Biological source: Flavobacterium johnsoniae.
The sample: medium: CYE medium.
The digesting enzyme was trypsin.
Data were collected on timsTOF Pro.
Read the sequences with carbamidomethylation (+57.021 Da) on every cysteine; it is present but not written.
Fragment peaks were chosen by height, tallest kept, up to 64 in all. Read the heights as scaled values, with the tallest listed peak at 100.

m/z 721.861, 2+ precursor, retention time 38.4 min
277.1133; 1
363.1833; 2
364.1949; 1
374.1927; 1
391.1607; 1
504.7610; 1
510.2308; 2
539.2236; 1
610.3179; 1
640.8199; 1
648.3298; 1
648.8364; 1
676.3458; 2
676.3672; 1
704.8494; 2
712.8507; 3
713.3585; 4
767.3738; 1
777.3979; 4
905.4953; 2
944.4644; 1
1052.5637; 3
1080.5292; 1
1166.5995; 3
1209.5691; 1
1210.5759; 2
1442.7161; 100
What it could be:
- FENFKTELAESK | very high, 99%
Modifications: none
Formula: C65H99N15O22
Explained intensity: 89%
Backbone bonds with an ion: 8 of 11
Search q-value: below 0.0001
Source protein: Uncharacterized protein (SAMN05444388_11124, A0A1M5T826)
Taxon: Flavobacterium johnsoniae
Residues whose order the peaks leave open: E7-A9, S11-K12
Assignments:
277.1133; 1 b2
363.1833; 2 y3
364.1949; 1 unknown
374.1927; 1 unknown
391.1607; 1 b3
504.7610; 1 unknown
510.2308; 2 unknown
539.2236; 1 unknown
610.3179; 1 unknown
640.8199; 1 unknown
648.3298; 1 y11^2
648.8364; 1 y11^2+i
676.3458; 2 y6
676.3672; 1 unknown
704.8494; 2 unknown
712.8507; 3 p-18^2
713.3585; 4 p-17^2
767.3738; 1 b6
777.3979; 4 y7
905.4953; 2 y8
944.4644; 1 unknown
1052.5637; 3 y9
1080.5292; 1 b9
1166.5995; 3 y10
1209.5691; 1 b10
1210.5759; 2 unknown
1442.7161; 100 p